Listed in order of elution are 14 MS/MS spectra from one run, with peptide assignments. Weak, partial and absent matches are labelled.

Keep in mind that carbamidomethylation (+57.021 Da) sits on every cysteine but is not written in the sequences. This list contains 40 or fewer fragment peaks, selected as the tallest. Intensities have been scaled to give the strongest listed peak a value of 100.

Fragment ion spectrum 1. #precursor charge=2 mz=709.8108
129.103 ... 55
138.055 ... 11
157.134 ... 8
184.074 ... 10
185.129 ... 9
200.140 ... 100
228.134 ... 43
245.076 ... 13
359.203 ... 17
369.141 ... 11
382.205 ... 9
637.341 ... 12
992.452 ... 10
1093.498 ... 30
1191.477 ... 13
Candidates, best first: {"NITTSSTTSS[Phospho]PSR": "very weak", "NITTS[Phospho]STTSSPSR": "very weak", "NITTSS[Phospho]TTSSPSR": "very weak", "NITT[Phospho]SSTTSSPSR": "very weak"}
Peak labels, assuming the first:
- 200.140: a(2)
- 228.134: b(2)
- 359.203: y(3)
- 992.452: y(10)-H3PO4
- 1093.498: y(11)-H3PO4
- 1191.477: y(11)

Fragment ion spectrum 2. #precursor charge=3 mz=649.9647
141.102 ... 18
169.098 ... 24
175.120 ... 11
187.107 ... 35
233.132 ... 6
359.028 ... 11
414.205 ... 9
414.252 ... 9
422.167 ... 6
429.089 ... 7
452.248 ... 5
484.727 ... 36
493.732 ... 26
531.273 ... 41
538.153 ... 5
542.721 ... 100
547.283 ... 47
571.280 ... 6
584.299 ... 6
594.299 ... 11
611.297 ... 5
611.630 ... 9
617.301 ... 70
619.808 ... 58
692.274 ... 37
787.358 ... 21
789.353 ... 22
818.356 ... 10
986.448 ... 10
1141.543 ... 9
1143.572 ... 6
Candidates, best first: {"RTSS[Phospho]PTPPEKEEDAAPR": "weak", "RTS[Phospho]SPTPPEKEEDAAPR": "very weak", "RT[Phospho]SSPTPPEKEEDAAPR": "very weak", "RTSSPT[Phospho]PPEKEEDAAPR": "very weak"}
Peak labels, assuming the first:
- 175.120: y(1)
- 414.205: b(4)-H3PO4
- 414.252: y(4)
- 571.280: y(10)++
- 611.297: y(11)-NH3++
- 617.301: precursor-H3PO4+++
- 619.808: y(11)++
- 692.274: b(6)-H2O
- 787.358: y(7)
- 1141.543: y(10)

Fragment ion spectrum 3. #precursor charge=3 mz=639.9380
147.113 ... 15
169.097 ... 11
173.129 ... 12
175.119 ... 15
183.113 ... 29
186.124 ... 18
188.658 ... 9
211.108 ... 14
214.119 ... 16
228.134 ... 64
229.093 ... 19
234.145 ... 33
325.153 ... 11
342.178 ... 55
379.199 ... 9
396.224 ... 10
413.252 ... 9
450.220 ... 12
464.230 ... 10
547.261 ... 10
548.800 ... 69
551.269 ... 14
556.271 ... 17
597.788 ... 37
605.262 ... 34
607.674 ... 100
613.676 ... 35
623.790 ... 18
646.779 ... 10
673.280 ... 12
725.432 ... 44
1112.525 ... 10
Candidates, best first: {"LNNVST[Phospho]PSGS[Phospho]LHTSESK": "moderate", "LNNVST[Phospho]PS[Phospho]GSLHTSESK": "very weak"}
Peak labels, assuming the first:
- 147.113: y(1)
- 211.108: b(2)-NH3
- 228.134: b(2)
- 234.145: y(2)
- 325.153: b(3)-NH3
- 342.178: b(3)
- 450.220: y(4)
- 464.230: y(9)-H3PO4++
- 551.269: y(5)
- 556.271: y(11)-H3PO4++
- 605.262: y(11)++
- 646.779: y(12)-H3PO4++

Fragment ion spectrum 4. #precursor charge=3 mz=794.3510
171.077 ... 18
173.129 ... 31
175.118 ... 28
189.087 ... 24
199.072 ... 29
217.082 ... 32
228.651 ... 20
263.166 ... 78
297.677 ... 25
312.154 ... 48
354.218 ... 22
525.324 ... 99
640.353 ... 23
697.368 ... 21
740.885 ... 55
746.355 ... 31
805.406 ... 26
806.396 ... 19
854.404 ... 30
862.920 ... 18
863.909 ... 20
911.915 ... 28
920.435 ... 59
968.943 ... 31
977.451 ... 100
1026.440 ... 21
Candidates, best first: {"ESINDDESNSENNKLS[Phospho]PPRR": "strong", "ESINDDESNS[Phospho]ENNKLSPPRR": "very weak"}
Peak labels, assuming the first:
- 175.118: y(1)
- 189.087: a(2)
- 199.072: b(2)-H2O
- 217.082: b(2)
- 263.166: y(4)++
- 297.677: y(5)-H3PO4++
- 312.154: b(3)-H2O
- 354.218: y(6)-H3PO4++
- 525.324: y(4)
- 640.353: y(11)-H3PO4++
- 697.368: y(12)-H3PO4++
- 740.885: y(13)-H3PO4++
- 746.355: y(12)++
- 805.406: y(6)
- 854.404: y(14)++
- 862.920: y(15)-H3PO4++
- 911.915: y(15)++
- 920.435: y(16)-H3PO4++
- 977.451: y(17)-H3PO4++
- 1026.440: y(17)++

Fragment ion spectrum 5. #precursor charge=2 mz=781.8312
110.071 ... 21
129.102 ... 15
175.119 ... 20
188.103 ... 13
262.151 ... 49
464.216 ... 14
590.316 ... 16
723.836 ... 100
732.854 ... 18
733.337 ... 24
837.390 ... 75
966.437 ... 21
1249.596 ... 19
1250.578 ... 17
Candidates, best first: {"QSIS[Phospho]TESCSQISR": "moderate", "QSIST[Phospho]ESCSQISR": "very weak", "QS[Phospho]ISTESCSQISR": "very weak"}
Peak labels, assuming the first:
- 175.119: y(1)
- 188.103: a(2)
- 262.151: y(2)
- 590.316: y(5)
- 732.854: precursor-H3PO4++
- 733.337: y(6)-NH3
- 837.390: y(7)
- 966.437: y(8)
- 1249.596: y(11)-H3PO4

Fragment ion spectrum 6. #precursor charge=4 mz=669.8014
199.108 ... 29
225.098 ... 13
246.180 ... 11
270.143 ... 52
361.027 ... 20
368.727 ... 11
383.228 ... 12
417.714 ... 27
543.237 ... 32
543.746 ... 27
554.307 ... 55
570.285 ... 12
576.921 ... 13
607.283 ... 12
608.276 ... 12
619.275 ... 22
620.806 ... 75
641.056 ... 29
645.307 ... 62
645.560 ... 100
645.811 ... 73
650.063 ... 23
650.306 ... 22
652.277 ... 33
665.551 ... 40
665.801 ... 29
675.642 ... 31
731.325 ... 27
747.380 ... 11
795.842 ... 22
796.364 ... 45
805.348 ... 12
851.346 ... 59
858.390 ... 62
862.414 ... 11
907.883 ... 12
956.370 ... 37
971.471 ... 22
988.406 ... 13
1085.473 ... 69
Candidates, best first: {"LSQRS[Phospho]PISHETFQPHDECNSVK": "moderate", "LS[Phospho]QRSPISHETFQPHDECNSVK": "very weak"}
Peak labels, assuming the first:
- 225.098: internal SH
- 246.180: y(2)
- 543.237: y(9)++
- 554.307: b(5)-H3PO4
- 607.283: y(5)
- 608.276: b(10)++
- 645.307: precursor-H3PO4++++
- 645.560: precursor-H3PO4++++ isotope
- 645.811: precursor-H3PO4++++ 2nd isotope
- 652.277: b(5)
- 665.551: precursor-NH3++++
- 665.801: precursor-NH3++++ isotope
- 675.642: y(17)+++
- 731.325: y(12)++
- 747.380: b(13)-H3PO4++
- 795.842: y(13)++
- 796.364: b(13)++
- 851.346: y(7)
- 862.414: b(7)
- 907.883: y(15)++
- 988.406: y(8)
- 1085.473: y(9)

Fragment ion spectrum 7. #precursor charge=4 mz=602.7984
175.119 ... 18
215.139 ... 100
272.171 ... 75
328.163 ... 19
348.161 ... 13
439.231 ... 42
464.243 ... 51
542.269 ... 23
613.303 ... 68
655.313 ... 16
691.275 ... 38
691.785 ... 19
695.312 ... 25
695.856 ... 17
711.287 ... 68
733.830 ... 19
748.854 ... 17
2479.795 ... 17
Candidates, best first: {"VSQHENPLYKPPPPIASNS[Phospho]PR": "moderate", "VSQHENPLYKPPPPIAS[Phospho]NSPR": "very weak"}
Peak labels, assuming the first:
- 175.119: y(1)
- 272.171: y(2)
- 348.161: b(6)++
- 464.243: b(12)+++
- 542.269: y(5)-H3PO4
- 613.303: y(6)-H3PO4
- 695.312: b(6)
- 695.856: b(12)++
- 711.287: y(6)

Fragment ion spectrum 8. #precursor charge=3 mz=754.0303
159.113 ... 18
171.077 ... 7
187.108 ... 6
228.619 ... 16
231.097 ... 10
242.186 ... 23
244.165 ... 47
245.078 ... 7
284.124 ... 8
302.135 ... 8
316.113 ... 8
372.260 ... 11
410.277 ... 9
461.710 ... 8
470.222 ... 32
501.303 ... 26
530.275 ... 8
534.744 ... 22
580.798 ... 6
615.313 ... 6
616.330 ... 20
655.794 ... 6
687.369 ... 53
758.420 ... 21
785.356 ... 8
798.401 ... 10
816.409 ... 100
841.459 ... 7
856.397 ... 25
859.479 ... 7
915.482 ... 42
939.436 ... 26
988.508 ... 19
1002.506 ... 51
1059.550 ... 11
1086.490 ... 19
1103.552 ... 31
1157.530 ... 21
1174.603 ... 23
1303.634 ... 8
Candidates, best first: {"KLS[Phospho]VYNATEATSVEADEKPK": "very strong"}
Peak labels:
- 159.113: internal SV-CO
- 187.108: internal SV
- 231.097: internal TE
- 242.186: b(2)
- 244.165: y(2)
- 245.078: internal DE
- 284.124: internal ATE-H2O
- 302.135: internal ATE
- 316.113: internal EAD
- 372.260: y(3)
- 410.277: b(4)-H3PO4
- 470.222: b(8)-H2O++
- 501.303: y(4)
- 530.275: b(10)-H3PO4++
- 534.744: b(9)-H2O++
- 580.798: b(11)-H3PO4++
- 616.330: y(5)
- 687.369: y(6)
- 758.420: b(7)-H3PO4
- 785.356: b(6)
- 798.401: y(7)-H2O
- 816.409: y(7)
- 856.397: b(7)
- 859.479: b(8)-H3PO4
- 915.482: y(8)
- 939.436: b(8)-H2O
- 988.508: b(9)-H3PO4
- 1002.506: y(9)
- 1059.550: b(10)-H3PO4
- 1086.490: b(9)
- 1103.552: y(10)
- 1157.530: b(10)
- 1174.603: y(11)
- 1303.634: y(12)

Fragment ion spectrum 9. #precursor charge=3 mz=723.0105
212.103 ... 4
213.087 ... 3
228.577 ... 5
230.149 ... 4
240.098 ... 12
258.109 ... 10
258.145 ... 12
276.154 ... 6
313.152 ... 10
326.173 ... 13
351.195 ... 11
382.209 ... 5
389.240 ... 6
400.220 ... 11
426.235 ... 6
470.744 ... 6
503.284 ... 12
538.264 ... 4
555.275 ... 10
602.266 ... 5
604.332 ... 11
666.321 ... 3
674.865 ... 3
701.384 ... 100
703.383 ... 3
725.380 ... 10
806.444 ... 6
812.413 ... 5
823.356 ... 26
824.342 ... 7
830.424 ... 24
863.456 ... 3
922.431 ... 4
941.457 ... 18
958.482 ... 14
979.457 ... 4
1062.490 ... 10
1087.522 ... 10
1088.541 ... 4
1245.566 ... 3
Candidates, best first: {"KTST[Phospho]PLDVGTEQEPTNLEK": "moderate", "KTS[Phospho]TPLDVGTEQEPTNLEK": "very weak"}
Peak labels, assuming the first:
- 230.149: b(2)
- 240.098: internal EQ-H2O
- 258.109: internal EQ
- 258.145: y(2)-H2O
- 276.154: y(2)
- 313.152: internal PTN
- 326.173: internal PLD
- 351.195: y(6)++
- 389.240: y(3)
- 400.220: b(4)-H3PO4
- 426.235: internal PTNL
- 470.744: y(8)-H2O++
- 503.284: y(4)
- 555.275: internal PTNLE
- 604.332: y(5)
- 701.384: y(6)
- 725.380: b(7)-H3PO4
- 812.413: y(7)-H2O
- 823.356: b(7)
- 830.424: y(7)
- 922.431: b(8)
- 941.457: y(8)-NH3
- 958.482: y(8)
- 979.457: b(9)
- 1062.490: b(10)-H2O
- 1087.522: y(9)

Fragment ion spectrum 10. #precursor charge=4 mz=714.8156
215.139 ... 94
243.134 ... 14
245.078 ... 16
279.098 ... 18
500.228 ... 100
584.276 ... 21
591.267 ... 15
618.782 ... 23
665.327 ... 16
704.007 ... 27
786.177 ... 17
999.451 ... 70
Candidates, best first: {"ELYDEPEKGNVTFS[Phospho]PAPSSHAESER": "weak"}
Peak labels:
- 215.139: a(2)
- 243.134: b(2)
- 245.078: internal DE
- 279.098: internal YD
- 500.228: y(9)++
- 584.276: y(11)++
- 591.267: y(5)
- 618.782: y(12)-H3PO4++
- 999.451: y(9)

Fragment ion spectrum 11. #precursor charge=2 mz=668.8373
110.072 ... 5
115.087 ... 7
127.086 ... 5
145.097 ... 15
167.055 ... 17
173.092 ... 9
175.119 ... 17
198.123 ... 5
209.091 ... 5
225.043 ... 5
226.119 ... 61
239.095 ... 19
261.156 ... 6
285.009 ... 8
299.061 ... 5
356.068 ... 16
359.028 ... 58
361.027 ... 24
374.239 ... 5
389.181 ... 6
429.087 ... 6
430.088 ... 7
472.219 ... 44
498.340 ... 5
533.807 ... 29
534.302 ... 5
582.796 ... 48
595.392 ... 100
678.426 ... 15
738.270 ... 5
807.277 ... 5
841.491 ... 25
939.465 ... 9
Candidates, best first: {"ATPQYT[Phospho]PPLIR": "very strong"}
Peak labels:
- 145.097: a(2)
- 173.092: b(2)
- 175.119: y(1)
- 198.123: internal PQ-CO
- 226.119: internal PQ
- 389.181: internal PQY
- 498.340: y(4)
- 533.807: y(9)-H3PO4++
- 582.796: y(9)++
- 595.392: y(5)
- 678.426: y(6)-H3PO4
- 841.491: y(7)-H3PO4
- 939.465: y(7)

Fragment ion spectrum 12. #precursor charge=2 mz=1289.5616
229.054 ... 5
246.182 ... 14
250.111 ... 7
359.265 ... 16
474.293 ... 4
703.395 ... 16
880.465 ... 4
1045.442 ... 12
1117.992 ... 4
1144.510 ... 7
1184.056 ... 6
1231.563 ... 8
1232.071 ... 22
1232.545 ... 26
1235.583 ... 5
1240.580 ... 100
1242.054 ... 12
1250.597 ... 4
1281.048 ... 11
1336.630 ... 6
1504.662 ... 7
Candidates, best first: {"DCATGTDRVS[Phospho]VTCVGTDTQDIVK": "weak", "DCAT[Phospho]GTDRVSVTCVGTDTQDIVK": "very weak", "DCATGT[Phospho]DRVSVTCVGTDTQDIVK": "very weak"}
Peak labels, assuming the first:
- 246.182: y(2)
- 359.265: y(3)
- 474.293: y(4)
- 703.395: y(6)
- 880.465: y(16)-H3PO4++
- 1045.442: b(10)-H3PO4
- 1117.992: b(21)-H3PO4++
- 1144.510: b(11)-H3PO4
- 1232.071: y(22)++
- 1235.583: y(11)
- 1240.580: precursor-H3PO4++
- 1281.048: precursor-NH3++
- 1336.630: y(12)
- 1504.662: b(14)-H3PO4

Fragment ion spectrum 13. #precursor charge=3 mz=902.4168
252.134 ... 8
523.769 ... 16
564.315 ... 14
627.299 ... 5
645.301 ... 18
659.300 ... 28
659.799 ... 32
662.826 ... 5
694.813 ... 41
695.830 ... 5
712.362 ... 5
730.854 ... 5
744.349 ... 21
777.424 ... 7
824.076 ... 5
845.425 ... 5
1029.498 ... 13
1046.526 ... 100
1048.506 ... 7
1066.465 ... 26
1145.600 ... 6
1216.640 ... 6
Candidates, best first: {"VLAPRT[Phospho]NLTY[Phospho]VFAWDKM[Oxidation]NAYR": "very weak", "VLAPRT[Phospho]NLT[Phospho]YVFAWDKM[Oxidation]NAYR": "very weak", "VLAPRTNLT[Phospho]Y[Phospho]VFAWDKM[Oxidation]NAYR": "very weak", "VLAPRT[Phospho]NLTYVFAWDKM[Oxidation]NAY[Phospho]R": "very weak"}
Peak labels, assuming the first:
- 523.769: b(9)++
- 627.299: y(10)-CH4SO++
- 659.300: y(10)++
- 659.799: y(10)++ isotope
- 694.813: b(11)++
- 1029.498: b(9)-NH3
- 1046.526: b(9)

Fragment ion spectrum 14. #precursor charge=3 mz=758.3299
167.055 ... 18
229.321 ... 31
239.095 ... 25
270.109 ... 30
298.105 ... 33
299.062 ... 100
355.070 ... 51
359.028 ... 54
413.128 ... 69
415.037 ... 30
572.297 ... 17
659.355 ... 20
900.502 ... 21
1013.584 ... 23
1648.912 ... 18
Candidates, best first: {"[Acetyl]-AS[Phospho]DDEEDFTQLQINQNRK": "strong"}
Peak labels:
- 298.105: b(3)-H3PO4
- 413.128: b(4)-H3PO4
- 659.355: y(5)
- 900.502: y(7)
- 1013.584: y(8)

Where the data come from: This one is from Caenorhabditis elegans. Young adult worms sonicated in PTS buffer; biotinylated proteins enriched on streptavidin agarose; reduced, alkylated, trypsin digested, detergent removed, C18 desalted. The sample: material: whole animals, neuronal proteins labelled by TurboID; genotype: pan-neuronal pkc-1(A160E) gain of function; pan-neuronal TurboID; time: young adult; extract: streptavidin-enriched proteins, phosphopeptides. Protein digestion was performed with trypsin. MS/MS on Q Exactive HF, fragmentation by HCD.